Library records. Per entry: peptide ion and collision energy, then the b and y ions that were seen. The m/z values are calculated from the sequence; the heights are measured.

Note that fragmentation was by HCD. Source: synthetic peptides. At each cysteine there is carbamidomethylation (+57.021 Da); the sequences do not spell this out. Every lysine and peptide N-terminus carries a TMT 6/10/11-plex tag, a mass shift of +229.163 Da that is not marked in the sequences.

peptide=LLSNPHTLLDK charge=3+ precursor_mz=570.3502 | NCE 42
343.2543:230 = b1
376.2757:580 = y1
446.2661:100 = b6(2+)
456.3383:200 = b2
478.2923:10 = y6(2+)
491.3027:260 = y2
496.7899:100 = b7(2+)
543.3704:270 = b3
604.3867:280 = y3
657.4133:1000 = b4
717.4708:200 = y4
754.4661:40 = b5
818.5185:190 = y5
891.5250:10 = b6
955.5774:20 = y6

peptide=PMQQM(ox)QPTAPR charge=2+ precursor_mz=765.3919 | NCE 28
175.1190:500 = y1
272.1717:1000 = y2
343.2088:500 = y3
458.2635:500 = b2
541.3093:1000 = y5
586.3220:500 = b3
714.3806:250 = b4
861.4160:250 = b5
989.4746:750 = b6
1258.6122:250 = b9

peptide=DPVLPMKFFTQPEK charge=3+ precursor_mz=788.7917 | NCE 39
301.6892:24 = y3(2+)
345.1971:1000 = b1
376.2757:354 = y1
442.2499:73 = b2
505.3183:85 = y2
541.3184:244 = b3
602.3711:610 = y3
620.3804:146 = b7(2+)
654.4024:293 = b4
693.9146:110 = b8(2+)
730.4297:61 = y4
741.9397:37 = y8(2+)
767.4488:110 = b9(2+)
807.4599:12 = y9(2+)
817.9727:73 = b10(2+)
831.4774:110 = y5
855.9863:317 = y10(2+)
882.0020:85 = b11(2+)
882.4957:110 = b6
912.5283:73 = y11(2+)
978.5458:61 = y6
995.0496:24 = b13(2+)
1010.5889:183 = y13(2+)
1125.6141:49 = y7

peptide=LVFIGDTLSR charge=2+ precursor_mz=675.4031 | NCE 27
175.1190:190 = y1
262.1510:20 = y2
343.2543:400 = b1
375.2350:10 = y3
442.3227:320 = b2
476.2827:1000 = y4
589.3911:170 = b3
591.3097:20 = y5
648.3311:150 = y6
702.4752:170 = b4
759.4966:40 = b5
761.4152:90 = y7
874.5236:670 = b6
908.4836:250 = y8
975.5712:90 = b7
1007.5520:280 = y9
1088.6553:60 = b8
1175.6874:70 = b9

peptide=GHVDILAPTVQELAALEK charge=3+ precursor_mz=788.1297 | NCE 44
212.6289:30 = b2(2+)
262.1631:20 = b3(2+)
287.1917:50 = b1
319.6766:740 = b4(2+)
376.2186:380 = b5(2+)
376.2757:340 = y1
424.2506:250 = b2
432.7607:180 = b6(2+)
468.2792:140 = b7(2+)
505.3183:360 = y2
516.8056:20 = b8(2+)
523.3190:140 = b3
567.3295:20 = b9(2+)
618.4024:220 = y3
638.3459:1000 = b4
689.4395:240 = y4
745.4142:10 = b12(2+)
751.4300:430 = b5
760.4766:190 = y5
864.5141:490 = b6
873.5607:70 = y6
935.5512:500 = b7
1002.6033:30 = y7
1130.6619:10 = y8
1133.6516:20 = b9
1232.7201:10 = b10

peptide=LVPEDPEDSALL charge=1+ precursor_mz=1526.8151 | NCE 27
343.2543:120 = b1
442.3227:510 = b2
668.4180:70 = b4
744.3774:50 = y7
783.4450:1000 = b5
1009.5403:10 = b7
1085.4998:130 = y10
1124.5673:110 = b8
1184.5681:20 = y11
1211.5994:10 = b9
1282.6365:30 = b10
1395.7205:20 = b11

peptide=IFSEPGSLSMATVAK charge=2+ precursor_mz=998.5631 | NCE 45
343.2543:1000 = b1
376.2757:430 = y1
447.3128:280 = y2
490.3227:570 = b2
546.3813:80 = y3
577.3547:400 = b3
647.4290:100 = y4
706.3973:400 = b4
718.4661:40 = y5
803.4501:30 = b5
860.4716:70 = b6
936.5386:20 = y7
947.5035:90 = b7
1147.6196:30 = b9

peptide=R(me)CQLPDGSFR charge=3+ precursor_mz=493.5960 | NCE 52
175.1190:940 = y1
200.6471:130 = b1(2+)
280.6624:150 = b2(2+)
322.1874:310 = y2
344.6917:380 = b3(2+)
400.2870:60 = b1
401.2338:60 = b4(2+)
409.2194:30 = y3
466.2408:1000 = y4
507.2736:210 = b6(2+)
560.3176:120 = b2
581.2678:220 = y5
678.3206:240 = y6
688.3762:70 = b3
791.4046:30 = y7
801.4603:30 = b4

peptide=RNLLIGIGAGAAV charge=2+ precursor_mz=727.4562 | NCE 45
118.0863:180 = y1
189.1234:230 = y2
386.2713:110 = b1
448.7976:810 = b6(2+)
500.3142:100 = b2
505.3396:240 = b7(2+)
533.8503:1000 = b8(2+)
569.3689:300 = b9(2+)
597.8796:280 = b10(2+)
613.3983:140 = b3
633.3982:70 = b11(2+)
726.4824:240 = b4
839.5665:100 = b5
896.5879:370 = b6
1066.6935:90 = b8
1194.7520:70 = b10

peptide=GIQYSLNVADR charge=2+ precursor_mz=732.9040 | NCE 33
175.1190:1000 = y1
287.1917:267 = b1
361.1830:67 = y3
400.2757:333 = b2
460.2514:67 = y4
528.3343:333 = b3
691.3976:200 = b4
774.4105:133 = y7
778.4297:267 = b5
891.5137:200 = b6
937.4738:200 = y8
1005.5566:333 = b7
1065.5323:267 = y9
1104.6251:133 = b8
1178.6165:67 = y10
1290.6891:400 = b10

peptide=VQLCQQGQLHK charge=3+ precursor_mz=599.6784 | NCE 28
257.1710:610 = y2(2+)
313.7130:293 = y3(2+)
329.2386:98 = b1
376.2757:561 = y1
377.7423:73 = y4(2+)
406.2530:244 = y5(2+)
457.2972:171 = b2
470.2823:49 = y6(2+)
513.3347:1000 = y2
570.3813:317 = b3
614.3269:49 = y8(2+)
626.4187:439 = y3
670.8690:24 = y9(2+)
711.3797:122 = b10(2+)
730.4119:268 = b4
734.8983:73 = y10(2+)
754.4773:73 = y4
811.4988:195 = y5
858.4705:195 = b5
986.5291:98 = b6
1043.5505:98 = b7
1171.6091:98 = b8
1284.6931:49 = b9